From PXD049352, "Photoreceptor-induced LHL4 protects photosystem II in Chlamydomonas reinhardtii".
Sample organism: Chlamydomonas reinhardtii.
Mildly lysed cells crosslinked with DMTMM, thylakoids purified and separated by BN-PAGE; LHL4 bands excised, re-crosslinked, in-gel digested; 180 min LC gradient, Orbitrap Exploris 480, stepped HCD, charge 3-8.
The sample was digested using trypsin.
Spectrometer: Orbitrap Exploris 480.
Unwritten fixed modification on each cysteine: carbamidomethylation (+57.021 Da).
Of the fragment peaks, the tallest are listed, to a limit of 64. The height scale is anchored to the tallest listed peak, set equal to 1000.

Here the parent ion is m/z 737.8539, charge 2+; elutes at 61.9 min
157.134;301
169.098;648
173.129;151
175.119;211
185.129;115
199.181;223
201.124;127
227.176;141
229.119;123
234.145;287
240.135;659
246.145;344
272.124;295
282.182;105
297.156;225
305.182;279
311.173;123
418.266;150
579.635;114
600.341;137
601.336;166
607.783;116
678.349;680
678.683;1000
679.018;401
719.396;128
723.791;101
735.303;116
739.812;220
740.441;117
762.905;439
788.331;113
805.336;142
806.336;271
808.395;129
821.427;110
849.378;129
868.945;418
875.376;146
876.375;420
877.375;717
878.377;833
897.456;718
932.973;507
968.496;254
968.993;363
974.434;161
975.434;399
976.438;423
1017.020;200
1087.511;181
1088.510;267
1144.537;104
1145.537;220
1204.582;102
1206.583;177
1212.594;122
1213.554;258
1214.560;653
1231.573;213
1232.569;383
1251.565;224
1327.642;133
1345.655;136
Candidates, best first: {"AAEYMTHAPLGSLN": "uncertain, 40%"}
Neutral mass: 1473.693 Da
Peaks accounted for: y2 246.15 | y6 600.34 | b3 272.12 | b8 875.38 | y2-NH3 229.12